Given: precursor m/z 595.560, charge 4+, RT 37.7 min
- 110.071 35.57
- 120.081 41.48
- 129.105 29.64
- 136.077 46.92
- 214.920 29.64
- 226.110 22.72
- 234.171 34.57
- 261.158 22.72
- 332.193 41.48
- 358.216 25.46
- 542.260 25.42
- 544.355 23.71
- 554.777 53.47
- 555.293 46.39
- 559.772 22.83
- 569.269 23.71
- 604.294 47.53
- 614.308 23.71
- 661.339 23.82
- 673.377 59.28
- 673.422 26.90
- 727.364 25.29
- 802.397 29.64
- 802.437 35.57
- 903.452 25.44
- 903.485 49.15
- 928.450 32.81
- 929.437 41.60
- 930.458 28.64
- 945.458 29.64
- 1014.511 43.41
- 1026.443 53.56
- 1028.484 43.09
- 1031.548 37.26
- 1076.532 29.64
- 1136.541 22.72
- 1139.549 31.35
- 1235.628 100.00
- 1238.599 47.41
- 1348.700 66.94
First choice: GRKQGGSQSSYVLQTEELVANK
Conf.: 0.90
Other candidates: nothing close
Calculated mass: 2378.2190 Da | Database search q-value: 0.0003
Fragment assignments: 261.16 y2+; 332.19 y3+; 544.36 y5+; 673.38 y6+; 802.44 y7+; 903.49 y8+; 1031.55 y9+; 1136.54 b11+; 1235.63 b12+; 1348.70 b13+; 129.11 y1-H2O+; 1014.51 y9-NH3+; 559.77 b11-H2O++; 136.08 imm. Y

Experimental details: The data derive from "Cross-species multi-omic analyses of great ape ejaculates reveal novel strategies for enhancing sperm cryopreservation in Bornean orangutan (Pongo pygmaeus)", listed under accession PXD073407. Species listed for the study: Pan troglodytes and Pongo pygmaeus. Digestion was done with trypsin. The instrument used was Orbitrap Fusion.